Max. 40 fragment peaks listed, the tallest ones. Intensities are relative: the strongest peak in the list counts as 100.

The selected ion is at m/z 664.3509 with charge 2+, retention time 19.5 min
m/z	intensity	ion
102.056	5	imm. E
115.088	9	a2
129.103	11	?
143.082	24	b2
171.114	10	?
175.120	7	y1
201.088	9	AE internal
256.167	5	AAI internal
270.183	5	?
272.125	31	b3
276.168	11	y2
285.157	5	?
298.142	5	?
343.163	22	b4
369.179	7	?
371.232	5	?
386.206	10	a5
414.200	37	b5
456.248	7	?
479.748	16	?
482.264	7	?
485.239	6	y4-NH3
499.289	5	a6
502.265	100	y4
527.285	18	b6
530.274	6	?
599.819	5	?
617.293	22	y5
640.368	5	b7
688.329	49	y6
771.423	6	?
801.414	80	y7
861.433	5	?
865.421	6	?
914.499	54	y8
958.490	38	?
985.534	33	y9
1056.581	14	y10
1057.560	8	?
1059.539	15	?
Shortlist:
#1 AAEAAILADPETR (confidence 0.99)
Chemical formula: C56H94N16O21 | Mass error: +7.0 ppm | Share of listed intensity explained: 77% | Cleavages seen: 10 of 12 | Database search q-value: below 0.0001 | Protein: Control of competence regulator ComK, YlbF/YmcA (DEACI_0144, A0A8S0W1L7) | Position in protein: 25-37 | Precursor neutral mass: 1326.687 Da
Another precursor seems to contribute: VAVTPEESVEIR (2+, m/z 664.86): b2 171.114, b3 270.183, b4 371.232, y7 861.433, y8 958.490, y9 1059.539

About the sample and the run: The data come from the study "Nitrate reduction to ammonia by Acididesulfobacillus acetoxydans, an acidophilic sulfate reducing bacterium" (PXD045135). Sample from Acididesulfobacillus acetoxydans. The sample: strain: DSM 29876; material: cells; medium: anoxic basal medium with glycerol and yeast extract; time: mid-exponential phase; treatment: sulfate as electron acceptor (20 mM sulfate). Proteins were subjected to digestion with trypsin. Mass spectrometer: Orbitrap Exploris 480. Fragmentation method: HCD.